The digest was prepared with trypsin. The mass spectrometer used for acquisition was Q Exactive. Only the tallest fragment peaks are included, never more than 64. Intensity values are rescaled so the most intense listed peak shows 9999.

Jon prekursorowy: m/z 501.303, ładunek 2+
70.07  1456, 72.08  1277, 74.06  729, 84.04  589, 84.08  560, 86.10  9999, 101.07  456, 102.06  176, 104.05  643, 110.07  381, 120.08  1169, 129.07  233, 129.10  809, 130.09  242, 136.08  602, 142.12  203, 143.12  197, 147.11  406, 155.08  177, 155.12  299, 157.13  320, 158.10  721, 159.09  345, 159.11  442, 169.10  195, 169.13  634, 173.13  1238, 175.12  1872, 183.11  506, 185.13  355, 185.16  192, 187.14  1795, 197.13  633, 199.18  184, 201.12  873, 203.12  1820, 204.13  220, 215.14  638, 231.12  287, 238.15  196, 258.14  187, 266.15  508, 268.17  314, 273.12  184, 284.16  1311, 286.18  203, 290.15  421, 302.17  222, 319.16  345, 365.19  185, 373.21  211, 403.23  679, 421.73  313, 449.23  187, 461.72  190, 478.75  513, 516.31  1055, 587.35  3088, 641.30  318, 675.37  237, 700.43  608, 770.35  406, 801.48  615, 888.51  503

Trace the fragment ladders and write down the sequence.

Since the precursor at m/z 501.303 has charge 2+, its neutral mass is 1000.591 Da.

y ladder, starting at 19.018 for water plus a proton, read from the C-terminus:
y1 175.12: +156.10 = R
y2 290.15: +115.03 = D
y3 403.23: +113.08 = L/I
y4 516.31: +113.08 = L/I
y5 587.35: +71.04 = A
y6 700.43: +113.08 = L/I
y7 801.48: +101.05 = T
y8 888.51: +87.03 = S
Last y ion to MH+: 113.09 = L/I

b series, N-terminal end first, starting from the mass of a proton (1.007):
b2 201.12: +200.11 = a gap (could be L/I + S, or T + V, in either order)
b3 302.17: +101.05 = T

The match is the peptide ISTIAILDR. Its calculated mass is 1000.592 Da. These steps cannot tell L from I.

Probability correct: 99%
Interpreted peaks:
86.10,L/I immonium
587.35,y5
175.12,y1
187.14,int(TI-CO)
284.16,b3-H2O
173.13,a2
516.31,y4
201.12,b2
74.06,T immonium
403.23,y3
215.14,int(TI)
197.13,int(TI-H2O)
801.48,y7
700.43,y6
183.11,b2-H2O
888.51,y8
290.15,y2
185.13,int(IA)
157.13,int(IA-CO)
268.17,int(TIA-H2O)
302.17,b3
373.21,int(STIA)
286.18,int(TIA)
273.12,y2-NH3